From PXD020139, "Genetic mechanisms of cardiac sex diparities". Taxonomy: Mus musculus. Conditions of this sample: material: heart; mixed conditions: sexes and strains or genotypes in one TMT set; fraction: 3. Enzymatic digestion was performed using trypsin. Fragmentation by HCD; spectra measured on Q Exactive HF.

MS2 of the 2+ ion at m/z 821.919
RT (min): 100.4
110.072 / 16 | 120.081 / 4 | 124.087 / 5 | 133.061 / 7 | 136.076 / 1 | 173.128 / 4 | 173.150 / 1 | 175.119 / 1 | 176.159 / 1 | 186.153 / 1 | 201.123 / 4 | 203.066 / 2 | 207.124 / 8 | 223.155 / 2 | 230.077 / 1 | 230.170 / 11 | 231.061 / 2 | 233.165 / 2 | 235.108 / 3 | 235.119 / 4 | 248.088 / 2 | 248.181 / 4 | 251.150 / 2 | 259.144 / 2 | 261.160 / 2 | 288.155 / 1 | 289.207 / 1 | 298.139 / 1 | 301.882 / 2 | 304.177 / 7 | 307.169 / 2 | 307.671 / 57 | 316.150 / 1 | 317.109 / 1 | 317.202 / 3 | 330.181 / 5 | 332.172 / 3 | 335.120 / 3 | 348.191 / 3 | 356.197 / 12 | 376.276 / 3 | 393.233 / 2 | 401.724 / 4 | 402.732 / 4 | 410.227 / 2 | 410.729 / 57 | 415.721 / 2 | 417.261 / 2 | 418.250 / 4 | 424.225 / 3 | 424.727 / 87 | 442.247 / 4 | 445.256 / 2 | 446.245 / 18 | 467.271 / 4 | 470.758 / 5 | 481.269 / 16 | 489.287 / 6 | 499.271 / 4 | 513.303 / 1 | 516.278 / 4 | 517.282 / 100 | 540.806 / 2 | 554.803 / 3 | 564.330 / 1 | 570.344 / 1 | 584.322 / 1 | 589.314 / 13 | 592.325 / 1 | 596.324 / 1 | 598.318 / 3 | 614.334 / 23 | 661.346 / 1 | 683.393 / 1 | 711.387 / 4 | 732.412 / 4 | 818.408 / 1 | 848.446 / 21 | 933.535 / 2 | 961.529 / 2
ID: [TMT6plex]-SEAPPHIFSISDN (99%)
Modifications: a TMT 6/10/11-plex tag on the N-terminus | Chemical formula: C70[13C]4H112N17[15N]O24 | Share of listed intensity explained: 67% | Precursor neutral mass: 1641.823 Da | Specificity: one end was not made by the enzyme | Order not shown by the fragments: none
Peak annotations:
133.06 → y1
248.09 → y2
335.12 → y3
317.20 → b1
446.25 → b2
517.28 → b3
614.33 → b4
711.39 → b5
848.45 → b6
424.73 → b6 2+
961.53 → b7
481.27 → b7 2+
554.80 → b8 2+
598.32 → b9 2+
230.08 → y2-H2O
231.06 → y2-NH3
317.11 → y3-H2O
499.27 → b3-H2O
596.32 → b4-H2O
415.72 → b6-H2O 2+
589.31 → b9-H2O 2+
289.21 → a1
418.25 → a2
489.29 → a3
683.39 → a5
933.54 → a7
173.13 → internal SI-CO
201.12 → internal SI
203.07 → internal SD
207.12 → internal PH-CO
223.16 → internal HI-CO
233.17 → internal IF-CO
235.11 → internal FS
235.12 → internal PH
251.15 → internal HI
261.16 → internal IF
288.16 → internal SIS
298.14 → internal EAP
316.15 → internal ISD
330.18 → internal IFS-H2O
332.17 → internal PPH
348.19 → internal IFS
445.26 → internal PPHI
592.33 → internal PPHIF
110.07 → Imm-H
120.08 → Imm-F
230.17 → tag ion